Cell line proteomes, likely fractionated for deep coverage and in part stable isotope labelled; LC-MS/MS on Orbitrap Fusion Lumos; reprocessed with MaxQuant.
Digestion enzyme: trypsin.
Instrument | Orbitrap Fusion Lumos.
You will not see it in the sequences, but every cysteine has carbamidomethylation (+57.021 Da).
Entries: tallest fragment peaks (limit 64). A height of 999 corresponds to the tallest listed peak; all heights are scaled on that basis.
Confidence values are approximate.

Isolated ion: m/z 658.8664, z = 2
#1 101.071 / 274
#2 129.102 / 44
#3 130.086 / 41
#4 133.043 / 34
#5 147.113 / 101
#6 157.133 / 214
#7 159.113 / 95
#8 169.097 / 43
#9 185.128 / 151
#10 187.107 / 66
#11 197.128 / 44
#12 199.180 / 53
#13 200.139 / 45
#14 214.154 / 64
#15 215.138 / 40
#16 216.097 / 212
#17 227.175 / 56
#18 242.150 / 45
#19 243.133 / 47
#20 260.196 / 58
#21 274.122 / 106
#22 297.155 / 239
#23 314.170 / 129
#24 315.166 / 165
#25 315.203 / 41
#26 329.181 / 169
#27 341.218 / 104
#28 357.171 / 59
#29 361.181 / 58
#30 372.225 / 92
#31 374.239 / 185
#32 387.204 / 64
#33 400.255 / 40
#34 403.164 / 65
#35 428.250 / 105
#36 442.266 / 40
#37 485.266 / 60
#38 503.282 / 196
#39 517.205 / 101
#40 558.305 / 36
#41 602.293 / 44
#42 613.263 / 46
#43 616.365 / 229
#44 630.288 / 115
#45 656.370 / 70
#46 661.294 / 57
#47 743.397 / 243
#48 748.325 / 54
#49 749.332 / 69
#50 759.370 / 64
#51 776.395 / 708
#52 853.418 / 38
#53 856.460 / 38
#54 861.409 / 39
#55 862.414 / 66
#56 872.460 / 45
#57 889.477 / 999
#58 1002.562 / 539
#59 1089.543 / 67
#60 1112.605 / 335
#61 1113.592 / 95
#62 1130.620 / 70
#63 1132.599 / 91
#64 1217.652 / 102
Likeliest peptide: VSQLLCLENIK
Est. probability: 99%
Alternatives: nothing close
PTMs: only the fixed ones
Calculated monoisotopic mass: 1315.7170 Da
Mass error: +1.0 ppm
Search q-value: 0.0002
Observed mass: 1315.718 Da
Residues whose order the peaks leave open: none
Peak identities: 101.071 -> Imm-Q | 129.102 -> y1-H2O | 130.086 -> y1-NH3 | 133.043 -> Imm-C(cam) | 147.113 -> y1 | 159.113 -> a2 | 169.097 -> b2-H2O | 187.107 -> b2 | 199.180 -> internal-LL-CO | 214.154 -> internal-QL-CO | 215.138 -> internal-LE-CO | 216.097 -> internal-SQ | 227.175 -> internal-LL | 242.150 -> internal-QL | 243.133 -> internal-LE | 260.196 -> y2 | 274.122 -> internal-LC | 297.155 -> b3-H2O | 315.166 -> b3 | 329.181 -> internal-SQL | 374.239 -> y3 | 387.204 -> internal-LLC | 400.255 -> a4 | 403.164 -> internal-CLE | 428.250 -> b4 | 442.266 -> internal-SQLL | 485.266 -> y4-H2O | 503.282 -> y4 | 517.205 -> internal-CLEN | 616.365 -> y5 | 759.370 -> y6-NH3 | 776.395 -> y6 | 872.460 -> y7-NH3 | 889.477 -> y7 | 1002.562 -> y8 | 1112.605 -> y9-H2O | 1113.592 -> y9-NH3 | 1130.620 -> y9 | 1217.652 -> y10